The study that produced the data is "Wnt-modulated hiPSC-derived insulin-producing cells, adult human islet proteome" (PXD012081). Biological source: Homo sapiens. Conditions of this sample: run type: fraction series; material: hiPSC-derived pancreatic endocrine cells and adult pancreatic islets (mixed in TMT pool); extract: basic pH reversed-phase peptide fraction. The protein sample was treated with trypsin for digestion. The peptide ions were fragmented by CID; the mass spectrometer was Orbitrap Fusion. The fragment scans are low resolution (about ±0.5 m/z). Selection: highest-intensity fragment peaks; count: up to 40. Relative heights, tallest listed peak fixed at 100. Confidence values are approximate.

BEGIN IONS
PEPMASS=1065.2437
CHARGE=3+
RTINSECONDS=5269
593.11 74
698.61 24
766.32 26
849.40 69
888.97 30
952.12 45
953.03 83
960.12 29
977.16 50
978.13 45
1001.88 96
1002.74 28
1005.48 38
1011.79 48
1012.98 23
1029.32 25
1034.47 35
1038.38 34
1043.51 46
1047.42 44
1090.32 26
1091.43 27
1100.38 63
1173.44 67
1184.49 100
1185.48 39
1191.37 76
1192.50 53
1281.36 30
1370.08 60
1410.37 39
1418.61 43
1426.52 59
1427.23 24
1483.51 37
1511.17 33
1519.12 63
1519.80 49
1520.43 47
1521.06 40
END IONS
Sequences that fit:
  (+229.16)-ILGENAK(+229.16)PNYGC(+57.02)QVTIQSEQEK(+229.16) [99%]
Modifications: a TMT 6/10/11-plex tag on the N-terminus, a TMT 6/10/11-plex tag on K7, carbamidomethylation on C12 and a TMT 6/10/11-plex tag on K22
Elemental formula: C130[13C]12H232N33[15N]3O44S
Monoisotopic mass: 3192.7057 Da
Error: +1.1 ppm
Explained intensity: 48%
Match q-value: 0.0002
Protein's organism: Homo sapiens
Fragment annotation: b(7) (1184.49), b(14)^2+ (1001.88), y(8) (1191.37), y(5) (849.40), b(17)^2+ or y(8)-18 (1173.44), y(20)^2+ (1370.08), y(21)^2+ (1426.52), y(8) M+1 (1192.50), y(6) (977.16), b(13)^2+ (952.12), y(10) (1418.61), b(7) M+1 (1185.48), y(15)^2+ (1005.48), b(19)^2+ or b(8) (1281.36), y(6)-17 (960.12), y(7) (1090.32), b(9)^2+ (698.61)